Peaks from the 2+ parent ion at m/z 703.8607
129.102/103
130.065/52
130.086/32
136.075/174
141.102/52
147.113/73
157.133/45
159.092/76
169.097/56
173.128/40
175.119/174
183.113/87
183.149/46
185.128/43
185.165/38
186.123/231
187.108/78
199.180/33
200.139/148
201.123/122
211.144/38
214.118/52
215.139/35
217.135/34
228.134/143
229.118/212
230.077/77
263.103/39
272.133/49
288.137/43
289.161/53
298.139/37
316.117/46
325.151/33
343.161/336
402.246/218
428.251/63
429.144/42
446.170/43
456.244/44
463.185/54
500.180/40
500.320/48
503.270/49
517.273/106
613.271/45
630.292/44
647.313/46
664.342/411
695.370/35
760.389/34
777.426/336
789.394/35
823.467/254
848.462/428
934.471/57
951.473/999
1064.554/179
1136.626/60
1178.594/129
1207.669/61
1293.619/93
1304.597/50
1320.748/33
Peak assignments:
175.119	y1+
289.161	y2+
402.246	y3+
517.273	y4+
664.342	y5+
777.426	y6+
848.462	y7+
1293.619	y11+
647.313	y11++
630.292	b6+
272.133	y2-NH3+
613.271	b6-NH3+
343.161	DIN internal
446.170	GN[Deamidated]LC[Carbamidomethyl] internal
Interpretation: LGN[Deamidated]LC[Carbamidomethyl]AIFDINR (prob. 0.65); alternatively LN[Deamidated]GLC[Carbamidomethyl]AIFDINR (prob. 0.25); alternatively LGN[Deamidated]C[Carbamidomethyl]LAIFDINR (prob. 0.05)
Two adjacent residues could be the other way round.

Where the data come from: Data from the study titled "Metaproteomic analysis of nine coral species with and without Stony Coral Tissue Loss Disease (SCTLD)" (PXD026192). Sample details: organism: Meandrina meandrites; material: coral nubbin (tissue with skeleton). Proteolysis: trypsin. The experiment used Orbitrap Fusion Lumos as its mass spectrometer.